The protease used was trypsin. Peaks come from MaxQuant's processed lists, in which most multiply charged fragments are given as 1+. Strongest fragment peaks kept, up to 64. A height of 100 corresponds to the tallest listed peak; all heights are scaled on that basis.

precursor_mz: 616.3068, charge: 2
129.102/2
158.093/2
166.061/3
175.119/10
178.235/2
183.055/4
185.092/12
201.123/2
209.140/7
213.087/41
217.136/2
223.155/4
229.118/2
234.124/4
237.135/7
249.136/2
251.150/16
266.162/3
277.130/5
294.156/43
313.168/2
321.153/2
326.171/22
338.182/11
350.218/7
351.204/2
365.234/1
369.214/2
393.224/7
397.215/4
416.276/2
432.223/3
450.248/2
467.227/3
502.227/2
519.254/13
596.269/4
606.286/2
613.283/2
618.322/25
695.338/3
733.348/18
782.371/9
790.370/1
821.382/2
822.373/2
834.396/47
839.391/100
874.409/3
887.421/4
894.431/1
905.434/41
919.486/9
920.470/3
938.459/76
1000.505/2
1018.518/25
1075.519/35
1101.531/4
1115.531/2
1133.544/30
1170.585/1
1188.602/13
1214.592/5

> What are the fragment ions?
129.102 a1+; 158.093 y1-NH3+; 175.119 y1+; 201.123 int. VE-CO; 209.140 int. HV-CO; 229.118 int. VE; 237.135 int. HV; 266.162 a2+; 294.156 b2+; 321.153 y2-NH3+; 338.182 y2+; 365.234 a3+; 393.224 b3+; 450.248 b4+; 467.227 y3+; 596.269 y4+; 695.338 y5+; 782.371 y6+; 821.382 y7-H2O+; 839.391 y7+; 894.431 b8+; 938.459 y8+; 1075.519 y9+

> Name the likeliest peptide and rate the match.
[+43.0058]-LHVGSVEEYR
Assignment confidence: fairly confident, 85%

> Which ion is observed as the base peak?
m/z: 839.391 | Ion: y7+ | Description: the last 7 residues (GSVEEYR), charge 1+

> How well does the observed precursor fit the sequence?
The theoretical m/z is 616.3069, which gives an error of -0.2 ppm.

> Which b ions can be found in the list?
b2, b3, b4 and b8.

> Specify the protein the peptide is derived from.
T-complex protein 1 subunit epsilon (LOC113504153, A0A7E5WP28, Trichoplusia ni), residues 267 to 276.